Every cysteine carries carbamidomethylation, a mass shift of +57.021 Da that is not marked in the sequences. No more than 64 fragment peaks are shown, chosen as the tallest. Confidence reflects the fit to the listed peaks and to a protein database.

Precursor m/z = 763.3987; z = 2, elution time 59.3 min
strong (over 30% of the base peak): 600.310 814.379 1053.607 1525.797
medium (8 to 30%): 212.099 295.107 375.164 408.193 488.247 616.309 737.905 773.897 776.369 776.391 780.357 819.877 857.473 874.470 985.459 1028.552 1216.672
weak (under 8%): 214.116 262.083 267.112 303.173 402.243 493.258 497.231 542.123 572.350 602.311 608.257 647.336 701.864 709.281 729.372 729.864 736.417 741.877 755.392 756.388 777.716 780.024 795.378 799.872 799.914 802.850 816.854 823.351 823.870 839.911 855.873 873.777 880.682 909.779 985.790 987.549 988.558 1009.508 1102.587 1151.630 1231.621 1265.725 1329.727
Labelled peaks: 262.083: b2 | 375.164: b3 | 988.558: y9 | 1151.630: y10 | 1525.797: precursor
Call: TCIYSTIVLNDVK
Confidence in the match: probable
Mods: only the fixed ones | Molecular formula: C67H112N16O22S | Monoisotopic mass: 1524.7858 Da | Protein: Pyruvate kinase (CPM_1477, A0A1N5VRG4) | Order not shown by the fragments: T1-C2, S5-K13

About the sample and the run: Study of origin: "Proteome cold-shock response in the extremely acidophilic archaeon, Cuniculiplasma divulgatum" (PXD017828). Biological source: Cuniculiplasma divulgatum. Sample conditions: strain: S5 (JCM 30642T); material: cells; medium: modified DSMZ medium 88. Proteolysis was carried out with trypsin.